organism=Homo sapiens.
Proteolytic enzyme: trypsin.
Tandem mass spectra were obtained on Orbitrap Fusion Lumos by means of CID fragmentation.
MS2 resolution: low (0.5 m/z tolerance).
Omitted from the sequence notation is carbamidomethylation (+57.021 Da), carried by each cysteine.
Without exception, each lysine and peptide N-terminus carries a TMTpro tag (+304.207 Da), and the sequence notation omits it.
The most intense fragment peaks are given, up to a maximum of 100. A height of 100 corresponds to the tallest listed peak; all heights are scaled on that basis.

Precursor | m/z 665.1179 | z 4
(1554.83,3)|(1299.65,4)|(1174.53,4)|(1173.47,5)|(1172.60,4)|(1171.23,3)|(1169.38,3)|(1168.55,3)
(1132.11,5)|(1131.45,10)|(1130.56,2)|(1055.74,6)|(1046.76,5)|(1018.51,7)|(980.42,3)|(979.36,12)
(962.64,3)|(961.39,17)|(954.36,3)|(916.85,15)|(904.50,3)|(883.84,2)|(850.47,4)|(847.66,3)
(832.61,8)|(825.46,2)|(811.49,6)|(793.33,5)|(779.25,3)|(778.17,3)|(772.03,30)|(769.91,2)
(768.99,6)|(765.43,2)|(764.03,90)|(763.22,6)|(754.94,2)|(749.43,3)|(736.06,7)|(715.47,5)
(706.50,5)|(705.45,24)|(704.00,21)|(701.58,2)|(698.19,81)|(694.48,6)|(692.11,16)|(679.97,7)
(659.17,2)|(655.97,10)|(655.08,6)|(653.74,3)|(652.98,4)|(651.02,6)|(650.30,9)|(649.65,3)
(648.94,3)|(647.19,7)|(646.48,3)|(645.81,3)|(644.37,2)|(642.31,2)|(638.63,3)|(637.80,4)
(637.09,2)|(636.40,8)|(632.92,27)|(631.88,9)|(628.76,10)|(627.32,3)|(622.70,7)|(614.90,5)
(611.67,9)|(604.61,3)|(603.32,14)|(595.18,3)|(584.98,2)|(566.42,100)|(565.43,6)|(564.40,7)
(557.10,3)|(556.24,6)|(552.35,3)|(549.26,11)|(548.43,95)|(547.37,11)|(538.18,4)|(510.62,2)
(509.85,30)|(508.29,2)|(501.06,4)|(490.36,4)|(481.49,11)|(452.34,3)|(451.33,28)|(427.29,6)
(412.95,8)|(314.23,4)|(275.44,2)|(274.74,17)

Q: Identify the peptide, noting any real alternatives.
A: SEALPTDLPAPSAPDLTEPK
Confidence: 99%

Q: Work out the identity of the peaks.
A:
274.74: y2^2+
451.33: y1
452.34: y1 isotope
509.85: b7^2+
548.43: y2
549.26: y2 isotope
564.40: a3
566.42: b8^2+
650.30: b10^2+
679.97: y10^2+
705.45: b4
706.50: b4 isotope
715.47: y11^2+
764.03: y12^2+
1018.51: b7
1055.74: b18^2+
1131.45: b8
1299.65: b10
1554.83: b13

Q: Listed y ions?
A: y1, y2, y10, y11 and y12.

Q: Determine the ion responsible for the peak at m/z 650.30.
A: m/z: 650.30 | Ion: b10^2+ | Description: the first 10 residues (SEALPTDLPA), charge 2+

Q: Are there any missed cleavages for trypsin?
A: The peptide contains none.

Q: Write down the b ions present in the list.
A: b4, b7, b8, b10, b13 and b18.